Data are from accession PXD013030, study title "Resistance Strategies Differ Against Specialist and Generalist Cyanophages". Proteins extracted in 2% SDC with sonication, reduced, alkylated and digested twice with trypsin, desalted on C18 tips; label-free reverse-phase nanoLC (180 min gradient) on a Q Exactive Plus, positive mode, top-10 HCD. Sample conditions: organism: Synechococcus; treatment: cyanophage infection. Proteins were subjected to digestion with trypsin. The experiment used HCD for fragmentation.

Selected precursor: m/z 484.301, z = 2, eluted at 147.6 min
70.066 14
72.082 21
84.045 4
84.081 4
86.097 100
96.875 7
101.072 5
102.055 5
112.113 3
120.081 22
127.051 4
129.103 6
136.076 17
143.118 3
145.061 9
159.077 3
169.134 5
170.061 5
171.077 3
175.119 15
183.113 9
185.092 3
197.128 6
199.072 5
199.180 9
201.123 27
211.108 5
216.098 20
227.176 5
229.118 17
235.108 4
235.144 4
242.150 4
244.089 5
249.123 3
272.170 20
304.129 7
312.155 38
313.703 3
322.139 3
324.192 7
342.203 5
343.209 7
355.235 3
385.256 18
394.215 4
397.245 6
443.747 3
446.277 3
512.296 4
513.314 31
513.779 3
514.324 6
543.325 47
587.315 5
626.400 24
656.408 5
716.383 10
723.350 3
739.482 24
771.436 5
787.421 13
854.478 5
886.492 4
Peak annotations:
70.066: imm. P
72.082: imm. V
84.045: imm. E-H2O
86.097: imm. L/I
101.072: imm. Q
102.055: a1
175.119: y1
199.180: internal-LL-CO
201.123: a2
211.108: b2-H2O
227.176: internal-LL
229.118: b2
242.150: internal-LQ
272.170: y2
313.703: y5^2
324.192: b3-H2O
342.203: b3
355.235: internal-LLQ
385.256: y3
513.314: y4
626.400: y5
739.482: y6
Peptide matches:
- EVLLQLPR: 99%
PTMs: none | Monoisotopic mass: 966.5862 Da | Measured neutral mass: 966.587 Da